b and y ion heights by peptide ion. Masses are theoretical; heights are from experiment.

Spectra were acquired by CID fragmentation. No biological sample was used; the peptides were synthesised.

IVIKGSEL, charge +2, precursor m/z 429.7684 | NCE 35
	(745.45 5) y7
	(727.43 15) b7
	(646.38 100) y6
	(598.39 1) b6
	(533.29 6) y5
	(511.36 1) b5
	(454.34 2) b4
	(405.20 3) y4
	(373.23 5) y7 2+
	(364.22 8) b7 2+
	(348.18 1) y3
	(326.24 2) b3
	(323.69 1) y6 2+
	(267.15 1) y5 2+
	(261.14 1) y2
	(256.18 1) b5 2+
	(213.16 34) b2
	(132.10 3) y1

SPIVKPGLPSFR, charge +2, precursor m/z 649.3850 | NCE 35
	(1123.65 1) b11
	(1113.68 2) y10
	(1000.59 11) y9
	(976.58 1) b10
	(901.53 22) y8
	(889.55 1) b9
	(792.50 3) b8
	(773.43 100) y7
	(679.41 1) b7
	(676.38 3) y6
	(622.39 2) b6
	(619.36 2) y5
	(605.87 2) y11 2+
	(562.33 1) b11 2+
	(557.34 6) y10 2+
	(525.34 5) b5
	(506.27 6) y4
	(500.80 3) y9 2+
	(488.79 1) b10 2+
	(451.27 5) y8 2+
	(445.28 1) b9 2+
	(409.22 1) y3
	(397.24 23) b4
	(387.22 1) y7 2+
	(340.21 1) b7 2+
	(322.19 1) y2
	(298.18 16) b3
	(185.09 1) b2

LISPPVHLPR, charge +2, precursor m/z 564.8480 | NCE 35
	(1015.60 1) y9
	(954.58 1) b9
	(902.52 28) y8
	(857.52 5) b8
	(815.49 15) y7
	(744.44 2) b7
	(718.44 17) y6
	(621.38 2) y5
	(607.38 1) b6
	(522.31 6) y4
	(508.31 6) b5
	(508.31 6) y9 2+
	(451.76 100) y8 2+
	(429.27 1) b8 2+
	(411.26 1) b4
	(408.25 62) y7 2+
	(385.26 4) y3
	(359.72 8) y6 2+
	(314.21 3) b3
	(311.20 1) y5 2+
	(272.17 5) y2
	(227.18 5) b2
	(175.12 2) y1

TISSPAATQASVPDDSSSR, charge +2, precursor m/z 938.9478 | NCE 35
	(1702.78 1) b18
	(1662.76 1) y17
	(1615.74 1) b17
	(1575.72 1) y16
	(1528.71 1) b16
	(1488.69 4) y15
	(1441.68 1) b15
	(1391.64 1) y14
	(1326.65 1) b14
	(1320.60 4) y13
	(1249.57 10) y12
	(1211.63 1) b13
	(1148.52 5) y11
	(1114.57 16) b12
	(1020.46 11) y10
	(1015.51 2) b11
	(949.42 12) y9
	(928.47 2) b10
	(888.42 1) y18 2+
	(862.39 10) y8
	(857.44 3) b9
	(831.88 6) y17 2+
	(788.37 6) y16 2+
	(763.32 100) y7
	(744.85 13) y15 2+
	(729.38 1) b8
	(696.32 1) y14 2+
	(666.27 1) y6
	(660.80 1) y13 2+
	(628.33 1) b7
	(625.29 1) y12 2+
	(574.76 1) y11 2+
	(557.29 1) b6
	(551.24 3) y5
	(486.26 1) b5
	(475.21 1) y9 2+
	(436.22 3) y4
	(389.20 1) b4
	(349.18 1) y3
	(302.17 1) b3
	(262.15 1) y2

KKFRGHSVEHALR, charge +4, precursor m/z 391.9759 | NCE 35
	(811.44 1) y7
	(754.45 1) b6
	(724.41 1) y6
	(654.85 3) y11 2+
	(639.35 1) b11 2+
	(625.34 3) y5
	(617.39 2) b5
	(603.83 3) b10 2+
	(581.32 1) y10 2+
	(535.30 17) b9 2+
	(503.26 4) y9 2+
	(496.30 12) y4
	(479.60 100) y12 3+
	(474.75 3) y8 2+
	(470.78 15) b8 2+
	(464.26 6) b12 3+
	(436.90 49) y11 3+
	(426.57 3) b11 3+
	(406.22 6) y7 2+
	(404.27 4) b3
	(402.89 10) b10 3+
	(387.88 1) y10 3+
	(377.73 23) b6 2+
	(362.71 5) y6 2+
	(359.24 33) y3
	(357.20 12) b9 3+
	(335.85 3) y9 3+
	(314.19 23) b8 3+
	(313.17 5) y5 2+
	(309.20 1) b5 2+
	(288.20 10) y2
	(271.15 3) y7 3+
	(252.15 1) b6 3+
	(248.65 19) y4 2+
	(242.14 3) y6 3+
	(209.12 1) y5 3+
	(206.47 1) b5 3+
	(187.46 1) b4 3+
	(180.12 1) y3 2+
	(175.12 13) y1
	(166.10 3) y4 3+
	(129.10 11) b2 2+